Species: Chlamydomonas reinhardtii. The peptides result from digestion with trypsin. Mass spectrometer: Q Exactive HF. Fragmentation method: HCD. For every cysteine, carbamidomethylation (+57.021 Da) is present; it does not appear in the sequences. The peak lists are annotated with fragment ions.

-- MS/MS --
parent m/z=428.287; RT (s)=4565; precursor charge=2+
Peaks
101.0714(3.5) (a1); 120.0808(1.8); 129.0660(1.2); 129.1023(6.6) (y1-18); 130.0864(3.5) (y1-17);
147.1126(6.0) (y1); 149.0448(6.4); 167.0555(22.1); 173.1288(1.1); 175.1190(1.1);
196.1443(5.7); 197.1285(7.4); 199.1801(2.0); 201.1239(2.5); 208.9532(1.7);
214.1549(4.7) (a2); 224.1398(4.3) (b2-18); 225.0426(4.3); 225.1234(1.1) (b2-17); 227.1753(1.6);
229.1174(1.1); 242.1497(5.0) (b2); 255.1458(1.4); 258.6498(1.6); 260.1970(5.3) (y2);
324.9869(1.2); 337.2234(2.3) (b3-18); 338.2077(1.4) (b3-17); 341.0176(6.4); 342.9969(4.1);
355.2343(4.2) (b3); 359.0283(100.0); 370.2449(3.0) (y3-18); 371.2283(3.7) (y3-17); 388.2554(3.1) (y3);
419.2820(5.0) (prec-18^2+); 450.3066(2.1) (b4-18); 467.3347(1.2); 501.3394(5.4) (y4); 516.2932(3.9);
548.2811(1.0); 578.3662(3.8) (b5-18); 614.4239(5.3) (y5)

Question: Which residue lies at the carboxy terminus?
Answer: K, lysine.

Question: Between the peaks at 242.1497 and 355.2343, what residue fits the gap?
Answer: Delta = 113.0846; match: leucine or isoleucine (L/I) (residue mass 113.0841).

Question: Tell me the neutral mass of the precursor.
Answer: With 1.00728 as the proton mass, (m/z − 1.00728) × 2 = 854.559 Da.

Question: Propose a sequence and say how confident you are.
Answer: QLLLQIK (confident)

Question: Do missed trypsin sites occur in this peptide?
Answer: The peptide contains none.